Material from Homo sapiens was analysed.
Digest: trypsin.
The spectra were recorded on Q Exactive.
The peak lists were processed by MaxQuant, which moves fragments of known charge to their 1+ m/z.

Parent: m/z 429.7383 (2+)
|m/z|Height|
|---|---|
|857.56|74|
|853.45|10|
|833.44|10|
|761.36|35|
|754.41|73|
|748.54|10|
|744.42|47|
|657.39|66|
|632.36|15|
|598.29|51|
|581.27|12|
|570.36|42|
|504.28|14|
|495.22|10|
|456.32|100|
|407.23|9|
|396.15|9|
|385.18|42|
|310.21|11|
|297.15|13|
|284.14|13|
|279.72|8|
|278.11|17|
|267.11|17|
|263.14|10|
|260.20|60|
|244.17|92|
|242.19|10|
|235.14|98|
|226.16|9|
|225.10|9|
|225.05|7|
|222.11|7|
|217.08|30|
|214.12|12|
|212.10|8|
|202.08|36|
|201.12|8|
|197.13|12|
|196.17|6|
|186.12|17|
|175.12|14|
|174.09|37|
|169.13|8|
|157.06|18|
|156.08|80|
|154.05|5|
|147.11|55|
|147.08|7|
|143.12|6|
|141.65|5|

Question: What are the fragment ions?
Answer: 147.11 y1 +K | 260.20 y2 +L | 456.32 y4 +PV | 570.36 y5 +N | 657.39 y6 +S | 744.42 y7 +S | 202.08 b2 +NS | 242.19 y2-H2O | 581.27 b6-H2O | 174.09 a2 | 310.21 internal PVL

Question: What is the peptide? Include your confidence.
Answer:
  NSSNPVLK (0.99)

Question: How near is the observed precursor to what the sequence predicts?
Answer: The theoretical m/z is 429.7376, which gives an error of +1.6 ppm.

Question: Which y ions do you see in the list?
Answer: y1, y2, y4, y5, y6 and y7.